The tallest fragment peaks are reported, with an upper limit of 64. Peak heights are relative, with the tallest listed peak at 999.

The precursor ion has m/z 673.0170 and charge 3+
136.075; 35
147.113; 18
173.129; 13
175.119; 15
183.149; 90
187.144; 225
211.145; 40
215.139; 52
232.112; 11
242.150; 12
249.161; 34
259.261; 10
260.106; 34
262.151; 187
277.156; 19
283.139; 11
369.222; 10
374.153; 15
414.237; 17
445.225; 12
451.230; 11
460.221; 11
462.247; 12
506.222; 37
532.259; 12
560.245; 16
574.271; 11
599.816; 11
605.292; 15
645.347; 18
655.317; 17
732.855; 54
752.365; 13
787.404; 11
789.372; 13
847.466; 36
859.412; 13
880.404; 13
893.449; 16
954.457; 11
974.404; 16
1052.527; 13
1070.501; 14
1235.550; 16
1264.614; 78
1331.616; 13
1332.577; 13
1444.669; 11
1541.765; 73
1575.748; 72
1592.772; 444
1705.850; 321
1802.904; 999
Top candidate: TLPLQTRPTEQFVEN[Deamidated]SR
Match probability: 0.99
Could also be: none close
Error: +0.8 ppm; Backbone bonds with an ion: 9 of 16; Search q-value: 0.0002; Protein match: Uncharacterized protein LOC113504913 (LOC113504913, A0A7E5WSE6); Location: 108-124
What each peak is:
175.119 y(1)
183.149 internal LP-CO
187.144 a(2)
211.145 internal LP
215.139 b(2)
242.150 internal LQ
262.151 y(2)
506.222 y(4)
605.292 y(5)
732.855 y(12)++
752.365 y(6)
893.449 y(15)-NH3++
1575.748 y(13)-NH3
1592.772 y(13)
1705.850 y(14)
1802.904 y(15)

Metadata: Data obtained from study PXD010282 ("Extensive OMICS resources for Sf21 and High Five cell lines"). Species in the dataset: Spodoptera frugiperda and Trichoplusia ni. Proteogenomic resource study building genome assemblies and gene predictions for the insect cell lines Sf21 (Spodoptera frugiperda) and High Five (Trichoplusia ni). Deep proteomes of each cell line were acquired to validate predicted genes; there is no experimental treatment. Conditions of this sample: strain: High Five; material: cells; extract: tryptic peptides, high pH reversed-phase prefractionated; method: MaxQuant Andromeda peak list, HCD FTMS. Enzyme used for proteolysis: trypsin. The software merged each recognised isotope cluster into one peak at charge 1.